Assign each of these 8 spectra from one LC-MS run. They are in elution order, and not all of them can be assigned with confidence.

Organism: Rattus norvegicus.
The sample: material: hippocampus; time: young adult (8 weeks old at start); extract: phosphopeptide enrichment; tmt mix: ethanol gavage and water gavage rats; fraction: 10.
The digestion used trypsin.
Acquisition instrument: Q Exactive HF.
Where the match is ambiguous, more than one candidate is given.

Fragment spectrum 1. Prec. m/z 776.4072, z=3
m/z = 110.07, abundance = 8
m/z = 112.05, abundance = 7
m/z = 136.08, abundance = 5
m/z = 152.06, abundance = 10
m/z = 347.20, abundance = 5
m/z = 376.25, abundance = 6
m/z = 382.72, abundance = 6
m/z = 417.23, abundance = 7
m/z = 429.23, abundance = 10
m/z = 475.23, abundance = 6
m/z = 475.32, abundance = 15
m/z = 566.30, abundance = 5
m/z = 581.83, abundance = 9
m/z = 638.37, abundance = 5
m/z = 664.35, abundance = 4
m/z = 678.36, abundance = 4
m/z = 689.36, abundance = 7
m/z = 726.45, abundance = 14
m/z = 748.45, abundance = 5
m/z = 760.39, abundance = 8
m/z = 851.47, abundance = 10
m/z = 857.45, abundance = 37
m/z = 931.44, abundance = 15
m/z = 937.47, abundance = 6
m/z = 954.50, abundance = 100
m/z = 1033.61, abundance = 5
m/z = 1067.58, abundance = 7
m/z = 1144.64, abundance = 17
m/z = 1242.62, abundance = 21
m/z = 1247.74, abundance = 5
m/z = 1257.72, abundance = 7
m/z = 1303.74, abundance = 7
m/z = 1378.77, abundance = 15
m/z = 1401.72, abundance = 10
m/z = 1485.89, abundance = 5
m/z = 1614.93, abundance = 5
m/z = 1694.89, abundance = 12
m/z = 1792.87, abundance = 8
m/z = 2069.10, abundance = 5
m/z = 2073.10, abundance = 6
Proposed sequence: [+304.2071]-RYS[+79.9663]ASPLTLPPAGSVSSPR, probable, 90%
Bond coverage: 6 of 18
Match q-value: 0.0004
Taxon: Rattus norvegicus
Labelled peaks:
immonium Y	136.08
b3-H3PO4++	347.20
b4-H3PO4++	382.72
y9++	429.23
b5++	475.23
b8-H3PO4++	581.83
b9-H3PO4++	638.37
b9-H2O++	678.36
y7	689.36
y8	760.39
b5-H3PO4	851.47
y9	857.45
b5-H2O	931.44
y10-NH3	937.47
y10	954.50
y11	1067.58
b8-H2O	1242.62
y14	1378.77

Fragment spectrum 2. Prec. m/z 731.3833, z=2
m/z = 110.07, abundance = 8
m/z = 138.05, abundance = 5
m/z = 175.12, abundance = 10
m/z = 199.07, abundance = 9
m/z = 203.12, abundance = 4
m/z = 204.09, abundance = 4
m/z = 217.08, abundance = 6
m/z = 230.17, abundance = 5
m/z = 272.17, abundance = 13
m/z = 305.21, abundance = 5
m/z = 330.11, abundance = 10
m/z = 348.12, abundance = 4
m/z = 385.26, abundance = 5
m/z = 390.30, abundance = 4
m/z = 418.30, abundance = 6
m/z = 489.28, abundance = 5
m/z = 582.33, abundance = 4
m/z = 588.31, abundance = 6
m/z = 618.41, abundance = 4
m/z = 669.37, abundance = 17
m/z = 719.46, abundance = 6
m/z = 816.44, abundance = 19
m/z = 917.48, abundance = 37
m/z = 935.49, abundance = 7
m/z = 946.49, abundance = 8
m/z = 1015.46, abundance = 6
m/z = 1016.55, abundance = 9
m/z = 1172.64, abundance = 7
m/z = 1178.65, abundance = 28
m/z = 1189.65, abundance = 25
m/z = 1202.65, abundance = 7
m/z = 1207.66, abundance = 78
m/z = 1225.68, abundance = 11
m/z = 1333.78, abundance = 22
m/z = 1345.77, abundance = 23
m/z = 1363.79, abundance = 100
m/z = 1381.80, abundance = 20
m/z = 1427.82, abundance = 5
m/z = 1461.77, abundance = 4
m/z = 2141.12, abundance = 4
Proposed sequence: [+304.2071]-LSLTSS[+79.9663]LNSR, possible, 50%; [+304.2071]-LSLTS[+79.9663]SLNSR, unlikely, 35%; none of these, unlikely, 15%
Localization is not certain.
Labelled peaks (top candidate):
y1	175.12
whole tag	305.21
a1	390.30
b1	418.30
y4	489.28
b3	618.41
b4	719.46
y9-H3PO4	946.49
parent	1461.77

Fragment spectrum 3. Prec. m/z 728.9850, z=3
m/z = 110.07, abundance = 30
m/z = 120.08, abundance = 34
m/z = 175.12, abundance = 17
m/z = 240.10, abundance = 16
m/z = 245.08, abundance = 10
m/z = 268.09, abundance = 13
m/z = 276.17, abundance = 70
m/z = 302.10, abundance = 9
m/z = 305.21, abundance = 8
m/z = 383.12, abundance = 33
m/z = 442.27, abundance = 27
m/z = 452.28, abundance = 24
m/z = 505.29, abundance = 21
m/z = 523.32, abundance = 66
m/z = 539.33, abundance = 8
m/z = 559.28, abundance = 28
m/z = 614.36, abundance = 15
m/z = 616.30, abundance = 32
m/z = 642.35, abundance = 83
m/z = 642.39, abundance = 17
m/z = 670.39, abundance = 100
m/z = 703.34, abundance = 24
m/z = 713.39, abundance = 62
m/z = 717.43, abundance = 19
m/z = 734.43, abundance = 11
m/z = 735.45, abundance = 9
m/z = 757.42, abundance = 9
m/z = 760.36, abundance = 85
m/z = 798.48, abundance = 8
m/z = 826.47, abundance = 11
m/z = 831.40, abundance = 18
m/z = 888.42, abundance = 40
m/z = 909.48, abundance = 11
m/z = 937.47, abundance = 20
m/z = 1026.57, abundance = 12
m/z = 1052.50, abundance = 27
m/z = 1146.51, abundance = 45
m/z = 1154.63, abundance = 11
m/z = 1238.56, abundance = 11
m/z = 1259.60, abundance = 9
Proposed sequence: [+304.2071]-FAFSS[+79.9663]EDEGAGSGPADTR, probable, 95%
Bond coverage: 12 of 17
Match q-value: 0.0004
Taxon: Rattus norvegicus
Labelled peaks:
immonium F	120.08
y1	175.12
internal ED	245.08
y2	276.17
internal DEG	302.10
whole tag	305.21
b1	452.28
b2	523.32
y5	559.28
y6	616.30
a3	642.39
b3	670.39
y7	703.34
b4	757.42
y8	760.36
y9	831.40
y10	888.42

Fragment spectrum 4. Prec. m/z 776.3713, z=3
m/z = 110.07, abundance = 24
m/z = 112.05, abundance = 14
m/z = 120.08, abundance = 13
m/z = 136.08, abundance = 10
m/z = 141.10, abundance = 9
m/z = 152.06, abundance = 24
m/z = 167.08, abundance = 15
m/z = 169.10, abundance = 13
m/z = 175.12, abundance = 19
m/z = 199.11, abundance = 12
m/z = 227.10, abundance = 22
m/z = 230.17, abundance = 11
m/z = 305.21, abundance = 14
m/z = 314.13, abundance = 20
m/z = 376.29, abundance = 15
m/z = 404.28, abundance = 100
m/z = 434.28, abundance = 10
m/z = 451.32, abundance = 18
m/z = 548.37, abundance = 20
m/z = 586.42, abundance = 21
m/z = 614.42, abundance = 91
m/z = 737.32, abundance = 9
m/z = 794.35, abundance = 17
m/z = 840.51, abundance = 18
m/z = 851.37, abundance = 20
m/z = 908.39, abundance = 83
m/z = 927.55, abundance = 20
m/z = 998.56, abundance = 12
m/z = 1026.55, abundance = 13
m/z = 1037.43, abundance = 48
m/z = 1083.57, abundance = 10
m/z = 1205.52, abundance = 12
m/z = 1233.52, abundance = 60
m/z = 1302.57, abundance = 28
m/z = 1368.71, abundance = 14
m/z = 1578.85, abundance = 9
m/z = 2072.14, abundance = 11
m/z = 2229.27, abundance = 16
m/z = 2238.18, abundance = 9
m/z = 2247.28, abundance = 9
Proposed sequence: [+304.2071]-VPIPESPS[+79.9663]VEGGGGSGTMER, probable, 95%
Bond coverage: 10 of 19
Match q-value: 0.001
Taxon: Rattus norvegicus
Labelled peaks:
y1	175.12
internal PE-CO	199.11
internal PE	227.10
whole tag	305.21
internal PES	314.13
a1	376.29
b1	404.28
a3	586.42
b3	614.42
y7	737.32
y8	794.35
b5	840.51
y9	851.37
y10	908.39
b6	927.55
y11	1037.43
y13-H3PO4	1205.52
y14-H3PO4	1302.57

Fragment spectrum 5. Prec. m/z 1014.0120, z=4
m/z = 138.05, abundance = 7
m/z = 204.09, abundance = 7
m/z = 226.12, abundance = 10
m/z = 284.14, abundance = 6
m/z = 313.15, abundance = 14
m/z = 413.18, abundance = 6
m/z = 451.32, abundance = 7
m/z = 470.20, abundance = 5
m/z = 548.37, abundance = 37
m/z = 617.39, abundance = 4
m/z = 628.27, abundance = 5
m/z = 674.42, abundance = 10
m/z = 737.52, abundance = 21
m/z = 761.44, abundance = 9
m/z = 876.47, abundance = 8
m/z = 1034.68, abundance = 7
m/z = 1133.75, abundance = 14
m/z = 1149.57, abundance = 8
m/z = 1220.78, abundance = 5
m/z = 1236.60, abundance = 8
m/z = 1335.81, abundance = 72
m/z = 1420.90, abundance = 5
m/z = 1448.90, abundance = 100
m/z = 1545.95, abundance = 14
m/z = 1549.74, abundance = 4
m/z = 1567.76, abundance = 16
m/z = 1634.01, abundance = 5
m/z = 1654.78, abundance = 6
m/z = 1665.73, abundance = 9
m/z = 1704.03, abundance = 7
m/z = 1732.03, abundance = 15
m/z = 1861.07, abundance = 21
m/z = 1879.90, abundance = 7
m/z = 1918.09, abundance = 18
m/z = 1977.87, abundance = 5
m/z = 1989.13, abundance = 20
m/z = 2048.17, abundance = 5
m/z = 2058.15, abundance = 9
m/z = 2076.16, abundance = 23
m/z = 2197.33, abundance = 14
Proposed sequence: [+304.2071]-K[+304.2071]PSLVSDLPWEGASPQSPSFSGSEDSGS[+79.9663]PK[+304.2071], probable, 95%
Bond coverage: 15 of 29
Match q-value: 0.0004
Labelled peaks:
internal PQ	226.12
internal PW	284.14
internal SPQ	313.15
internal PWE	413.18
y1	451.32
internal PWEG	470.20
y2	548.37
y3-H3PO4	617.39
internal PWEGAS	628.27
y4-H3PO4	674.42
b1	737.52
y5-H3PO4	761.44
y6-H3PO4	876.47
b4	1034.68
b5	1133.75
y9-H3PO4	1149.57
b6	1220.78
y10-H3PO4	1236.60
b7	1335.81
a8	1420.90
b8	1448.90
b9	1545.95
y13-H3PO4	1567.76
y14-H3PO4	1654.78
y13	1665.73
a10	1704.03
b10	1732.03
b11	1861.07
y16-H3PO4	1879.90
b12	1918.09
y16	1977.87
b13	1989.13
a14	2048.17
b14-H2O	2058.15
b14	2076.16

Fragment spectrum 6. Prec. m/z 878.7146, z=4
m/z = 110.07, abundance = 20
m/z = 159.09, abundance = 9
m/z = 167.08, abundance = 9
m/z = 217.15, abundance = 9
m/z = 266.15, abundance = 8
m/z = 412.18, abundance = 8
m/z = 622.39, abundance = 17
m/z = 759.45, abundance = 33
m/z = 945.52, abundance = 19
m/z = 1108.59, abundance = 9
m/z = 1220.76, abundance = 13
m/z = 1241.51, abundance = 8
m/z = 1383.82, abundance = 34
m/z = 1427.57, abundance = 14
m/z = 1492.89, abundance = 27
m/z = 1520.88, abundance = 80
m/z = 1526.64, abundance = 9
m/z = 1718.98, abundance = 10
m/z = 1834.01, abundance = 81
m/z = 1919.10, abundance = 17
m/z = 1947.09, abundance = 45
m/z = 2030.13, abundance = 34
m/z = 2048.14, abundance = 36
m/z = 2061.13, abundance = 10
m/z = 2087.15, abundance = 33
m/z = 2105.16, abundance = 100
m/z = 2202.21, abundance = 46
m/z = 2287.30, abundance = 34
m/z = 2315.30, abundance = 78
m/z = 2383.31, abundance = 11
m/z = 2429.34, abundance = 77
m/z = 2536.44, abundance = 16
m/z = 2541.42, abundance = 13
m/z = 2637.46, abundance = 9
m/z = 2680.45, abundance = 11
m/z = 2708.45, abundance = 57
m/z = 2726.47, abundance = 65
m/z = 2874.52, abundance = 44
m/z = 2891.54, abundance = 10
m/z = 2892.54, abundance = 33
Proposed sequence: [+304.2071]-K[+304.2071]NLQQYHPTDITGPLNLS[+79.9663]DPSVSTVV, possible, 40%; [+304.2071]-K[+304.2071]NLQQYHPTDITGPLNLSDPS[+79.9663]VSTVV, unlikely, 30%; [+304.2071]-K[+304.2071]NLQQYHPTDITGPLNLSDPSVS[+79.9663]TVV, unlikely, 20%; [+304.2071]-K[+304.2071]NLQQYHPTDITGPLNLSDPSVST[+79.9663]VV, unlikely, 5%
Localization is not certain.
Taxon: Rattus norvegicus
Labelled peaks (top candidate):
immonium H	110.07
y2	217.15
b5	1220.76
b6	1383.82
a7	1492.89
b7	1520.88
b9	1718.98
b10	1834.01
a11	1919.10
b11	1947.09
b12-H2O	2030.13
b12	2048.14
b13-H2O	2087.15
b13	2105.16
b14	2202.21
a15	2287.30
b15	2315.30
b16	2429.34
b19-H3PO4	2726.47

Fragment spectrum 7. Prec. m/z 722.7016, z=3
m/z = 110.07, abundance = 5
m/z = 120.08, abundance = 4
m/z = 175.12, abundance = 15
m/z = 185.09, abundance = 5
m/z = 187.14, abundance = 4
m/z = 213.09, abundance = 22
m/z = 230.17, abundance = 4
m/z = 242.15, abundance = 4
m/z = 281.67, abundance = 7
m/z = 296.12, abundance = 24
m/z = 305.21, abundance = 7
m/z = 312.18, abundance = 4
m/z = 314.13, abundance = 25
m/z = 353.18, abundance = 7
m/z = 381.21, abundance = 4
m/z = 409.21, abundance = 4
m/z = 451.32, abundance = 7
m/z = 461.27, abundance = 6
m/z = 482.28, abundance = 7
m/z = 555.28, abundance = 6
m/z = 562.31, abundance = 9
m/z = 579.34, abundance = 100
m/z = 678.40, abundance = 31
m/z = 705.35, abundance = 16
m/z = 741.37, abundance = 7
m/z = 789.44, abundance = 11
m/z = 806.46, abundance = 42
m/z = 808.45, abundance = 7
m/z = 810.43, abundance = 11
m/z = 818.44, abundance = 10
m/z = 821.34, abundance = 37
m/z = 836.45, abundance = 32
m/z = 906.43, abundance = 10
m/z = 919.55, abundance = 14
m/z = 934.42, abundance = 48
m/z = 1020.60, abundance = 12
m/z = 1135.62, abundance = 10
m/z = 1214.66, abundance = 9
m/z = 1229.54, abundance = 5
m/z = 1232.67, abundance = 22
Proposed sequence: [+304.2071]-S[+79.9663]SFDLPDTLQVPGLHR, possible, 60%; [+304.2071]-SS[+79.9663]FDLPDTLQVPGLHR, possible, 40%
Localization is not certain.
Labelled peaks (top candidate):
immonium H	110.07
immonium F	120.08
y1	175.12
internal PD-CO	185.09
internal PD	213.09
internal LQ	242.15
internal PDT-H2O	296.12
whole tag	305.21
y2	312.18
internal PDT	314.13
b2-H3PO4	461.27
y4	482.28
internal PDTLQ	555.28
y5-NH3	562.31
y5	579.34
y6	678.40
y7-NH3	789.44
y7	806.46
b4	821.34
b5-H3PO4	836.45
a5	906.43
y8	919.55
b5	934.42
y9	1020.60
y10	1135.62
y11-H2O	1214.66
b8-H2O	1229.54
y11	1232.67

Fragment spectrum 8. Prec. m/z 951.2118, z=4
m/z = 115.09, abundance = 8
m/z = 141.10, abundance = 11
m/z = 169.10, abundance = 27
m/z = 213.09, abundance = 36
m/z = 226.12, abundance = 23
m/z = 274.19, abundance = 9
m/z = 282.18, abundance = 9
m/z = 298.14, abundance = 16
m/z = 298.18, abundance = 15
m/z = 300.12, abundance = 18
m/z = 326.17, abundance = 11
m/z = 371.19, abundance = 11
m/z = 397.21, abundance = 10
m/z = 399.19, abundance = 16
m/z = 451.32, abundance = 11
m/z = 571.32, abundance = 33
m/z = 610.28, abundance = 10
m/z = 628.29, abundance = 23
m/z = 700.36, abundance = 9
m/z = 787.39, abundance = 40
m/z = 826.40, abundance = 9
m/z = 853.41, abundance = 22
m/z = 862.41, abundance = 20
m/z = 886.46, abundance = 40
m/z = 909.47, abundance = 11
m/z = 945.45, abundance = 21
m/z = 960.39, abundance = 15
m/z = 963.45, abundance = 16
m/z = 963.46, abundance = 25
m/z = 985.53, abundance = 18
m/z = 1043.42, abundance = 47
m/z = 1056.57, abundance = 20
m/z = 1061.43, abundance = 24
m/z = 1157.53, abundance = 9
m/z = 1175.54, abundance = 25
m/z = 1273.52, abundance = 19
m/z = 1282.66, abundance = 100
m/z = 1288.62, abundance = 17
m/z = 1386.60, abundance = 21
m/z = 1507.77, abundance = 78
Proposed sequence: [+304.2071]-EES[+79.9663]TETPDIPAIPSDVTQPQPEAVVSEPAEVR, likely, 70%; [+304.2071]-EEST[+79.9663]ETPDIPAIPSDVTQPQPEAVVSEPAEVR, unlikely, 20%
Localization is not certain.
Taxon: Rattus norvegicus
Labelled peaks (top candidate):
internal PA-CO	141.10
internal PA	169.10
internal PD	213.09
internal QP	226.12
y2	274.19
internal IPA	282.18
internal PEA	298.14
internal IPS	298.18
internal PSD	300.12
internal PDI	326.17
internal DIPA	397.21
internal PSDV	399.19
y5	571.32
internal PSDVTQ	628.29
y6	700.36
y7	787.39
b5-H3PO4	862.41
y8	886.46
y17-H2O++	909.47
b5	960.39
b6-H3PO4	963.46
y9	985.53
b6-H2O	1043.42
y10	1056.57
b6	1061.43
b8-H3PO4	1175.54
b8	1273.52
y12	1282.66
b9-H3PO4	1288.62
b9	1386.60
y14	1507.77